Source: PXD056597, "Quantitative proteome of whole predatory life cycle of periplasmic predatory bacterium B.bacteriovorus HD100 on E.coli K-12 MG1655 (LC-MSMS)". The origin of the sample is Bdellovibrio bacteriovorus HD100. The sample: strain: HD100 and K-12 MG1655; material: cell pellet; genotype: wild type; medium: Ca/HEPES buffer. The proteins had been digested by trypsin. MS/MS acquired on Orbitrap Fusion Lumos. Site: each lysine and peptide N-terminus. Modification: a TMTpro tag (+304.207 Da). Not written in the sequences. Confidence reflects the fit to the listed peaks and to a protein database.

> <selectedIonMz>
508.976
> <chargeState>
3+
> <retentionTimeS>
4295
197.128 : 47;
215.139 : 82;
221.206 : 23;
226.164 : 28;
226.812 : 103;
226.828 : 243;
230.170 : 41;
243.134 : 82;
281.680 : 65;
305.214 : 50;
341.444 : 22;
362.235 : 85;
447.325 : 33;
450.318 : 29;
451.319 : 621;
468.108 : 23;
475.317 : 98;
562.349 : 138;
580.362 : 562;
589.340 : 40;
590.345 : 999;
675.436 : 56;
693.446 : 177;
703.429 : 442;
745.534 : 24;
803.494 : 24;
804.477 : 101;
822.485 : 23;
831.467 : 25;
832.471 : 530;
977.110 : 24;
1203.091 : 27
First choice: GIDLELEK, probability 99%
PTMs: only the fixed ones; Elemental formula: C56[13C]14H119N11[15N]4O21; Calculated monoisotopic mass: 1523.9056 Da; Bond coverage: 7 of 7; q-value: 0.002; Protein: ABC transporter, ATP-binding protein (lolD2, Q6MIJ0); Residues: 26-33; Observed mass: 1523.906 Da; Order not fixed by the main ion series: none
Interpreted peaks: {"451.319": "y1 +K", "226.164": "y1++", "580.362": "y2 +E", "693.446": "y3 +L", "822.485": "y4 +E", "362.235": "b1 +G", "475.317": "b2 +I", "590.345": "b3 +D", "703.429": "b4 +L", "832.471": "b5 +E", "281.680": "y2-H2O++", "675.436": "y3-H2O", "804.477": "y4-H2O", "447.325": "a2", "562.349": "a3", "215.139": "int. LE-CO", "243.134": "int. LE", "305.214": "intact tag"}